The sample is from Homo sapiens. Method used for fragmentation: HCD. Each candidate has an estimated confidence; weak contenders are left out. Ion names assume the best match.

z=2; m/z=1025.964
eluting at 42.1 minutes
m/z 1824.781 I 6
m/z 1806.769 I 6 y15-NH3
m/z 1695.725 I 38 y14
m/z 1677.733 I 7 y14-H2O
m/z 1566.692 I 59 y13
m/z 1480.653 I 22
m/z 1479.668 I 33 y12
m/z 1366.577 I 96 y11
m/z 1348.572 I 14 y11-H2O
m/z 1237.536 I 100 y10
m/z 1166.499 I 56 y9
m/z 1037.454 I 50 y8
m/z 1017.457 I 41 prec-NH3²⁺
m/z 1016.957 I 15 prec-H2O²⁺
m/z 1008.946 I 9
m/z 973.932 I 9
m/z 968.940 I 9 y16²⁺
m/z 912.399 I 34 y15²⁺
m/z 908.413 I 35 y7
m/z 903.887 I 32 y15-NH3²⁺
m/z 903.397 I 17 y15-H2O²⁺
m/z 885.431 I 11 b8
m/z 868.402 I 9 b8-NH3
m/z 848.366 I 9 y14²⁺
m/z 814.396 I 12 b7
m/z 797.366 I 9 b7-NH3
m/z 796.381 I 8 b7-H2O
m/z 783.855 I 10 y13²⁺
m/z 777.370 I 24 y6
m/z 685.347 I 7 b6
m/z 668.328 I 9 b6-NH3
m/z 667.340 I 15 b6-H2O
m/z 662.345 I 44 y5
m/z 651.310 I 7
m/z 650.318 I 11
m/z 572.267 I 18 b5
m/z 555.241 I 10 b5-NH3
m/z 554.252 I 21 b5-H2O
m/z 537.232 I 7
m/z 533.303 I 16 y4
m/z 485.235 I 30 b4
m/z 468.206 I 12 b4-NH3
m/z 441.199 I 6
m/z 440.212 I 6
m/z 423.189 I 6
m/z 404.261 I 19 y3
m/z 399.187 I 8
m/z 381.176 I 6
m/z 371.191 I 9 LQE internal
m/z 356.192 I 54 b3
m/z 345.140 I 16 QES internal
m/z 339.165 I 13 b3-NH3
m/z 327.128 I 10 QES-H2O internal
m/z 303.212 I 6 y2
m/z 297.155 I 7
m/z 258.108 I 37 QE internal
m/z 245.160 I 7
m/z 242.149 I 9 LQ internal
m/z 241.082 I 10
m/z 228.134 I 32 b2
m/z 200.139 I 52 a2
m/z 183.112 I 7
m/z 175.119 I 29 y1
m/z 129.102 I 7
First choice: NLQESLEAEEMDEETKR 99%
Calculated mass: 2049.9161 Da
Bonds covered: 16 of 16
Protein: Zinc finger FYVE domain-containing protein 1 (ZFYVE1, Q9HBF4)
Protein's organism: Homo sapiens
Observed mass: 2049.913 Da